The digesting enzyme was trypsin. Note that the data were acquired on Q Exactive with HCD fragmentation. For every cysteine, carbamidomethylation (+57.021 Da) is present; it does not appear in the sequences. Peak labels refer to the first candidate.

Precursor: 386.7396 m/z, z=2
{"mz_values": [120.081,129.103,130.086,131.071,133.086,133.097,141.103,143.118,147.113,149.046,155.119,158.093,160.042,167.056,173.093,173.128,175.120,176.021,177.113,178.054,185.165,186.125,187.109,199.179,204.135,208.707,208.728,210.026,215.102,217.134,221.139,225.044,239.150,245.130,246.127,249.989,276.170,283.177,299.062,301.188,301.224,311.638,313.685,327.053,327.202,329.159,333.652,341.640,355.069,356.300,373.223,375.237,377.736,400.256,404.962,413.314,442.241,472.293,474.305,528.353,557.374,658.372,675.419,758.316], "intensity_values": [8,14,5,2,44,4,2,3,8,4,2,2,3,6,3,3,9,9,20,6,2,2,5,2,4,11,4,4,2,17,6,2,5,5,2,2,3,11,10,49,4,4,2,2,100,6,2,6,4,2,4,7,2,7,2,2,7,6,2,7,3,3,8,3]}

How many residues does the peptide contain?
Its length is 7 residues.

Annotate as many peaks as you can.
y1 +K 147.11, y2 +G 204.14, y3 +P 301.19, y4 +V 400.26, y5 +K 528.35, y6 +F 675.42, b2 +PF 245.13, b3 +K 373.22, b4 +V 472.29, b6²⁺ +PG 313.69, y1-H2O 129.10, y1-NH3 130.09, y2-H2O 186.13, y2-NH3 187.11, y3-H2O 283.18, b5-H2O²⁺ 276.17, a2 217.13, parent-H2O²⁺ 377.74, int(FKV) 375.24, imm. F 120.08

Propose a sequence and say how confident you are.
PFKVPGK
Match confidence: confident
Runners-up: none found